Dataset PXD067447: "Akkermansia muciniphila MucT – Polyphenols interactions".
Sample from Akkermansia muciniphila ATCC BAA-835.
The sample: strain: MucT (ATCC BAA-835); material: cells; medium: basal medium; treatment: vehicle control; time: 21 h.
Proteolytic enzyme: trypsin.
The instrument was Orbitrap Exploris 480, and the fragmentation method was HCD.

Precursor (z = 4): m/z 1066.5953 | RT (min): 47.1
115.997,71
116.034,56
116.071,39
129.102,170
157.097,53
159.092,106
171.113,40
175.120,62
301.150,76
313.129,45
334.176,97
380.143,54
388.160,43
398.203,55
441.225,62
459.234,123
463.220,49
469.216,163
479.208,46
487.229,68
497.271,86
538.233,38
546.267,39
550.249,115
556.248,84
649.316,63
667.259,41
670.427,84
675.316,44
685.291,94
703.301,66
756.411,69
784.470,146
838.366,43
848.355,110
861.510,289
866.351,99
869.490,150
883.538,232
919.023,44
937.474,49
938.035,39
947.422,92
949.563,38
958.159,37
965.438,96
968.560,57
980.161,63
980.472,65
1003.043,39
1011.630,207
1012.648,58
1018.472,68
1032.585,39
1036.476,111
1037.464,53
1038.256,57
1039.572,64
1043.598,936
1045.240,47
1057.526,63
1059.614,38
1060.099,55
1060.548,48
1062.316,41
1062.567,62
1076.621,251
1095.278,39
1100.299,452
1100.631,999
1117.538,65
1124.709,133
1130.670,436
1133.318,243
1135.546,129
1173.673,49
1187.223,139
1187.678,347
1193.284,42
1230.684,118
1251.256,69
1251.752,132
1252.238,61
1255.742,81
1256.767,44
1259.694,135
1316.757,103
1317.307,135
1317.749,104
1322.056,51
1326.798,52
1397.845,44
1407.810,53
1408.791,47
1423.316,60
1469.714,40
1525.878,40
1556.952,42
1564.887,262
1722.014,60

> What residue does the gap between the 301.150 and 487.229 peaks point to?
The distance between the peaks is 186.079, which fits the residue mass of tryptophan (W), 186.079.

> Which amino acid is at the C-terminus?
Arginine, i.e. R.

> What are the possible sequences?
* GVGSWSEYVAVPSVNVMKLPVKVDPVQAAMLKVNPLTALR [99%]

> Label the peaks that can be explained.
a2 129.102 | b2 157.097 | immonium W 159.092 | int. VA 171.113 | y1 175.120 | b4 301.150 | int. YVA 334.176 | int. SEY 380.143 | int. PSVN 398.203 | a5 459.234 | int. EYVA 463.220 | b5-H2O 469.216 | b5 487.229 | int. PSVNV 497.271 | b6-H2O 556.248 | y6 670.427 | b7-H2O 685.291 | b7 703.301 | y7 784.470 | b8-H2O 848.355 | y16 2+ 861.510 | b8 866.351 | y8 883.538 | y17 2+ 919.023 | b18-NH3 2+ 937.474 | b9-H2O 947.422 | b9 965.438 | y18 2+ 968.560 | y9 1011.630 | b10-H2O 1018.472 | y19 2+ 1032.585 | b10 1036.476 | y29 3+ 1043.598 | prec-NH3 4+ 1062.316 | prec-NH3 4+ iso1 1062.567 | y30 3+ 1076.621 | y31 3+ 1100.299 | y31 3+ iso1 1100.631 | b11-H2O 1117.538 | y10 1124.709 | y21 2+ 1130.670 | y32 3+ 1133.318 | b11 1135.546 | y22 2+ 1187.223 | y33 3+ 1187.678 | y34 3+ 1230.684 | y23 2+ 1251.256 | y23 2+ iso1 1251.752 | y11 1255.742 | y35 3+ 1259.694 | y24 2+ 1316.757 | y12 1326.798 | y13 1397.845 | y26 2+ 1423.316 | y14 1525.878 | y29 2+ 1564.887 | y16 1722.014

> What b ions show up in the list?
b2, b4, b5, b7, b8, b9, b10 and b11.

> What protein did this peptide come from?
enoyl-[acyl-carrier-protein] reductase (Amuc_1190, B2URD0), residues 94 to 133.

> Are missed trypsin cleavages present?
Missed sites: 3, after K18, K22 and K32.

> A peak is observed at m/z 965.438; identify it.
m/z 965.438 is identified as b9, representing the first 9 residues (GVGSWSEYV), charge 1+.